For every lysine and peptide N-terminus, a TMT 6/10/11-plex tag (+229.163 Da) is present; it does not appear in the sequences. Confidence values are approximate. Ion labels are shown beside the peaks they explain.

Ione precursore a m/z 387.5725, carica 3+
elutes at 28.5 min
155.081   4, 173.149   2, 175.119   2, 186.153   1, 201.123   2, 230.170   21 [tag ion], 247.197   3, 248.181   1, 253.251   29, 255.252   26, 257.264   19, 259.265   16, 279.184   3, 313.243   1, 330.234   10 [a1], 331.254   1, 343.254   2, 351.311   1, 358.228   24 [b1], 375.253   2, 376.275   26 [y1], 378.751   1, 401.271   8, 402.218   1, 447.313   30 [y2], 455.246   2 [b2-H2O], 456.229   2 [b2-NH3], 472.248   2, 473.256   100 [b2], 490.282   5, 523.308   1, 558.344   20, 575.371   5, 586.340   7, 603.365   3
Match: QDAAVAK 0.75; something unlisted 0.25

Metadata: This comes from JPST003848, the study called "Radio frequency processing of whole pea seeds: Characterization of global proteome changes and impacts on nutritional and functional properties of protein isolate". The sample was prepared from Lathyrus oleraceus subsp. oleraceus. Sample details: material: seed protein isolate. The proteins had been digested by trypsin. The mass spectrometer used for acquisition was Q Exactive.